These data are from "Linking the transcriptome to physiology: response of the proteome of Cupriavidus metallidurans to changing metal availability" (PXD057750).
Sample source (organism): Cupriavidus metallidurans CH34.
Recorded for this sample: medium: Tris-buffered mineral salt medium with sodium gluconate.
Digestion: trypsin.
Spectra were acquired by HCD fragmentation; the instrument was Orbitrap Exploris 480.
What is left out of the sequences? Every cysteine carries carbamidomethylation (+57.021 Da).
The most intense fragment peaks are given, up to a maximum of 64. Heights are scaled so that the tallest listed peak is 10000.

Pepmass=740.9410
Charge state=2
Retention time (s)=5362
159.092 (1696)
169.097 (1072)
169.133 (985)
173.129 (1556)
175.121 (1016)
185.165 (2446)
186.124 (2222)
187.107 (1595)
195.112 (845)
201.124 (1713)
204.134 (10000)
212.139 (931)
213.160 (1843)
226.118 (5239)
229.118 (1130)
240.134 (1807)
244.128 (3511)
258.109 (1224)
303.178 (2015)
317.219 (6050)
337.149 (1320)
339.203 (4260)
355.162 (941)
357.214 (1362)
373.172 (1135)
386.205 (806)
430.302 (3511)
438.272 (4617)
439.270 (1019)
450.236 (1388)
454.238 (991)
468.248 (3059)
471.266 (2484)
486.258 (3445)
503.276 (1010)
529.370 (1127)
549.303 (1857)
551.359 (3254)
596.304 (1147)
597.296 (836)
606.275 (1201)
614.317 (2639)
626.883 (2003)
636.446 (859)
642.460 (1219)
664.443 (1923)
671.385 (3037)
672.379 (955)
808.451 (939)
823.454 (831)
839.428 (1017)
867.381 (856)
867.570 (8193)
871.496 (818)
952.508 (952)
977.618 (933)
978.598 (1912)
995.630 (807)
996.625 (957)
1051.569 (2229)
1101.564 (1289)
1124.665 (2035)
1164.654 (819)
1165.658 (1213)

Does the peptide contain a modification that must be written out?
The answer is no.

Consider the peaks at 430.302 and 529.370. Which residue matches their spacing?
A difference of 99.068 is observed; it matches valine (V), residue mass 99.068.

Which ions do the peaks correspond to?
LV-CO internal (185.165), y2-H2O (186.124), y2-NH3 (187.107), a2 (201.124), y2 (204.134), LV internal (213.160), QP internal (226.118), b2 (229.118), DK internal (244.128), EQ internal (258.109), y3 (317.219), EQP-H2O internal (337.149), b3-H2O (339.203), EQP internal (355.162), b3 (357.214), DKE internal (373.172), KEQ internal (386.205), y4 (430.302), PQLV internal (438.272), b4-H2O (468.248), b4 (486.258), y5 (529.370), PQLVI internal (551.359), b5-H2O (596.304), b5-NH3 (597.296), b5 (614.317), y11++ (626.883), y6 (642.460), PQLVIL internal (664.443), b7 (839.428), y8 (867.570), b8 (952.508), y9-NH3 (978.598), y9 (995.630), b9 (1051.569), y10 (1124.665), b10 (1164.654)

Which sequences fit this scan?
{"IDKEQPQLVILGK": 0.99}